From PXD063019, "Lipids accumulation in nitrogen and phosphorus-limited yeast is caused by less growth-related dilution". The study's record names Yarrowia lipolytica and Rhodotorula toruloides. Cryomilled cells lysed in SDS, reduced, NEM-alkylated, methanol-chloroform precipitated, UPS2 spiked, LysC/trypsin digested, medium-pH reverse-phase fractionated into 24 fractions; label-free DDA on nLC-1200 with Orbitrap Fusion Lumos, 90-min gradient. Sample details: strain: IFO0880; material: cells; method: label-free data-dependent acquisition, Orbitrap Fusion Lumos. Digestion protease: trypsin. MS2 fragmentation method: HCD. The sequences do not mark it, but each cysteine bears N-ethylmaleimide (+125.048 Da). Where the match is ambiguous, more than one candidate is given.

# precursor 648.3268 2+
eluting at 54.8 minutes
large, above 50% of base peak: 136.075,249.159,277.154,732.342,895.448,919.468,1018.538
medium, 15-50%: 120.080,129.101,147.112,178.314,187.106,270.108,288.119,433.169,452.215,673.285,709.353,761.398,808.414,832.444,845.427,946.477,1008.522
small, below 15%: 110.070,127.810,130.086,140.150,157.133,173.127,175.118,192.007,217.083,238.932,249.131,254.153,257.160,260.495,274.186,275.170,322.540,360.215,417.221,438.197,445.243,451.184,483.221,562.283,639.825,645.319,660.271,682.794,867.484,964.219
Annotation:
m/z 147.112: y1 +K
m/z 275.170: y2 +Q
m/z 562.283: y5 +TAD
m/z 709.353: y6 +F
m/z 808.414: y7 +V
m/z 895.448: y8 +S
m/z 1008.522: y9 +I
m/z 217.083: b2 +ES
m/z 288.119: b3 +A
m/z 129.101: y1-H2O
m/z 130.086: y1-NH3
m/z 257.160: y2-H2O
m/z 270.108: b3-H2O
m/z 639.825: prec-NH3(2+)
m/z 120.080: imm(F)
Call: ESAISVFTADQK (99%)
Modifications: none
Molecular formula: C56H90N14O21
Intensity explained: 27%
Bond coverage: 8 of 11
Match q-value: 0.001